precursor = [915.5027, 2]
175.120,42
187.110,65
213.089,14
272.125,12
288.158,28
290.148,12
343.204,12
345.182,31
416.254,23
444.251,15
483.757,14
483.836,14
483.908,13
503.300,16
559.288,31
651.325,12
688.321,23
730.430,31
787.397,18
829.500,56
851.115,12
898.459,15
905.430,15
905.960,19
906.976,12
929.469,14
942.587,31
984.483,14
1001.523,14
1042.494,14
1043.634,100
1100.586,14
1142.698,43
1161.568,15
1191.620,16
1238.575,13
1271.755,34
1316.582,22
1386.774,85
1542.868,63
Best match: TK[Carboxymethyl]GVDEVTIVNILTNR [75%]; or other [25%]
Observed mass: 1828.991 Da
Fragment assignments:
* 175.120 = y1
* 503.300 = y4
* 730.430 = y6
* 829.500 = y7
* 942.587 = y8
* 1043.634 = y9
* 1142.698 = y10
* 1271.755 = y11
* 1386.774 = y12
* 1542.868 = y14
* 288.158 = b2
* 345.182 = b3
* 444.251 = b4
* 688.321 = b6
* 787.397 = b7
* 1001.523 = b9
* 1100.586 = b10
* 416.254 = a4
* 272.125 = internal-GVD
* 343.204 = internal-K[Carboxymethyl]GV

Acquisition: This one is from Sus scrofa. Recorded for this sample: material: small intestinal submucosa; treatment: decellularized (commercial). The sample was digested using trypsin. Instrument: Orbitrap Fusion.